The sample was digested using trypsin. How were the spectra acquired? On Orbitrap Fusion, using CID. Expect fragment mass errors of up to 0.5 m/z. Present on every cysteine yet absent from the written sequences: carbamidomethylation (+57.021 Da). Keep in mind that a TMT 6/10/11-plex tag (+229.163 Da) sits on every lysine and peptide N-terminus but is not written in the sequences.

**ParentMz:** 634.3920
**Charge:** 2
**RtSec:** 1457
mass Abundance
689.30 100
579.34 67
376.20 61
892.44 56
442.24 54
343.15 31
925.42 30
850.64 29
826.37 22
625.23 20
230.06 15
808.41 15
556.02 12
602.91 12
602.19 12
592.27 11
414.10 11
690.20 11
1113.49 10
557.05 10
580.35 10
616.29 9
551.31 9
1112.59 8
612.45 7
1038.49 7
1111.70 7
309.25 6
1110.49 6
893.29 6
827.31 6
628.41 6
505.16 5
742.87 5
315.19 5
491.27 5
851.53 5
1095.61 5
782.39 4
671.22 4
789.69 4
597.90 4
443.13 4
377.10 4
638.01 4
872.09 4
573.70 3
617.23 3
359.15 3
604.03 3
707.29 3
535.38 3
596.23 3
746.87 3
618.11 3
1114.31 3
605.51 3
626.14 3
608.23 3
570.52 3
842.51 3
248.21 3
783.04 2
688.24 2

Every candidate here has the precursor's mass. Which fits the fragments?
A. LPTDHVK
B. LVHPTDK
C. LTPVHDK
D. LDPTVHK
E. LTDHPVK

B (LVHPTDK). How many b and y ions does each candidate match? 5 for A, 11 for B, 6 for C, 5 for D and 4 for E.

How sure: 99%
Labelled peaks:
  315.19 a1
  343.15 b1
  359.15 y1-NH3
  376.20 y1
  377.10 y1 iso1
  414.10 y5^2 or a2
  442.24 b2
  443.13 b2 iso1
  491.27 y2
  551.31 a3
  579.34 b3
  580.35 b3 iso1
  592.27 y3
  625.23 precursor-H2O^2
  689.30 y4
  690.20 y4 iso1
  808.41 y5-H2O
  826.37 y5
  827.31 y5 iso1
  892.44 b6
  893.29 b6 iso1
  925.42 y6